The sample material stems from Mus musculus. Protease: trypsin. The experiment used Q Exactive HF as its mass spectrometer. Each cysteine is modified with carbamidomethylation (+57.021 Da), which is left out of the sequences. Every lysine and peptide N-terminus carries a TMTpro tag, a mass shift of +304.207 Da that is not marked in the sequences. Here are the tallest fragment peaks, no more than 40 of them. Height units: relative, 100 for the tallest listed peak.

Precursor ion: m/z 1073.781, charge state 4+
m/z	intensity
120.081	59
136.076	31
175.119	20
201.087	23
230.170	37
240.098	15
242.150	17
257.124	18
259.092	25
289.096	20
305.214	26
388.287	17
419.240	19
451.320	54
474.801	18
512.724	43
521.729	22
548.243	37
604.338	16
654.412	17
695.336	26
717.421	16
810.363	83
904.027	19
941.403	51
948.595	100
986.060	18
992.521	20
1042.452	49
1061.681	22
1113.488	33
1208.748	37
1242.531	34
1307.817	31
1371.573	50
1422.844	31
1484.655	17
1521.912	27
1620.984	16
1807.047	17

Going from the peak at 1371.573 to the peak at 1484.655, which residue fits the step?
The gap amounts to 113.082; the matching residue is leucine or isoleucine (L/I) at residue mass 113.084.

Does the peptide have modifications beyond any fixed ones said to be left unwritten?
No, none.

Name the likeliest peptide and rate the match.
CTEDMTAEELQQFFCQYGEVVDVFIPKPFR
Est. probability: 0.99

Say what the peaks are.
* 120.081 = imm. F
* 136.076 = imm. Y
* 175.119 = y1
* 201.087 = int(AE)
* 242.150 = int(LQ)
* 257.124 = int(QQ)
* 259.092 = int(EE)
* 289.096 = int(CQ)
* 305.214 = whole tag
* 419.240 = y3
* 474.801 = y5^2+
* 654.412 = y8^2+
* 695.336 = b3
* 810.363 = b4
* 904.027 = y13^2+
* 941.403 = b5
* 948.595 = y5
* 1042.452 = b6
* 1061.681 = y6
* 1113.488 = b7
* 1208.748 = y7
* 1242.531 = b8
* 1307.817 = y8
* 1371.573 = b9
* 1422.844 = y9
* 1484.655 = b10
* 1521.912 = y10
* 1620.984 = y11
* 1807.047 = y13

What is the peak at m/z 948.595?
The peak at m/z 948.595 comes from y5, that is, the last 5 residues (PKPFR), charge 1+.

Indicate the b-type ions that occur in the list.
b3, b4, b5, b6, b7, b8, b9 and b10.

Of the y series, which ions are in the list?
y1, y3, y5, y6, y7, y8, y9, y10, y11 and y13.